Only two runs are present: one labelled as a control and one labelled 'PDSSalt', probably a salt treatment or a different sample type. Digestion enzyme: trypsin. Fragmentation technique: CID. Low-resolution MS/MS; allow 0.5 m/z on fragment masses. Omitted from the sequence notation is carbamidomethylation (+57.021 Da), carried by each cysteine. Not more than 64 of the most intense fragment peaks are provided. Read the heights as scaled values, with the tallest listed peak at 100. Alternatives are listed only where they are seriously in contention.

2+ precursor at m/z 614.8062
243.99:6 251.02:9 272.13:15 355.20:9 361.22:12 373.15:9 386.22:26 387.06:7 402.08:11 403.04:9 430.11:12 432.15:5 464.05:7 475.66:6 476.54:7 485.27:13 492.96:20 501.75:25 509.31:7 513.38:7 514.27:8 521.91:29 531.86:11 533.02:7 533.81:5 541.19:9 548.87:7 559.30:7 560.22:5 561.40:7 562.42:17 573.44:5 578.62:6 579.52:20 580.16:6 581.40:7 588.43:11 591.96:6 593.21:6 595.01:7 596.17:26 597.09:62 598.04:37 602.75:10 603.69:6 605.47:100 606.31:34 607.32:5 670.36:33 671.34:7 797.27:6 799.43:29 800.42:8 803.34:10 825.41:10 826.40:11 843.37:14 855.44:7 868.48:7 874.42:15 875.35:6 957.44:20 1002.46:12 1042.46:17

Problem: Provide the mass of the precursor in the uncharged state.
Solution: From (m/z − 1.00728) × 2 we get 1227.598 Da.

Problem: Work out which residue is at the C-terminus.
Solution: Arginine, symbol R.

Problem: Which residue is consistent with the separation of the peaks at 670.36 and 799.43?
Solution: Subtraction gives 129.07, which matches the residue mass of glutamate (E) (129.04).

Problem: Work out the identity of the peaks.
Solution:
| m/z | ion |
|---|---|
| 243.99 | b3 |
| 272.13 | y2 |
| 386.22 | y3 |
| 387.06 | y3 iso1 |
| 430.11 | b4 |
| 485.27 | y4 |
| 521.91 | y9 2+ |
| 541.19 | b5-H2O |
| 559.30 | b5 |
| 562.42 | y10-H2O 2+ |
| 605.47 | precursor-H2O 2+ |
| 670.36 | y6 |
| 671.34 | y6 iso1 |
| 799.43 | y7 |
| 800.42 | y7 iso1 |
| 825.41 | b8-H2O |
| 826.40 | b8-NH3 |
| 843.37 | b8 |
| 957.44 | b9 |
| 1042.46 | y9 |

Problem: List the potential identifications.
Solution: SVGWEGQVNPR, 99%

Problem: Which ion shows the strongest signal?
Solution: m/z 605.47 is labelled precursor-H2O 2+, which refers to the whole peptide after loss of water.

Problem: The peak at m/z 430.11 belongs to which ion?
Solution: Ion b4 is the peak at m/z 430.11: the first 4 residues (SVGW), charge 1+.

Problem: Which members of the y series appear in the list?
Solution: y2, y3, y4, y6, y7 and y9.

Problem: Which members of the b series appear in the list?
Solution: b3, b4, b5, b8 and b9.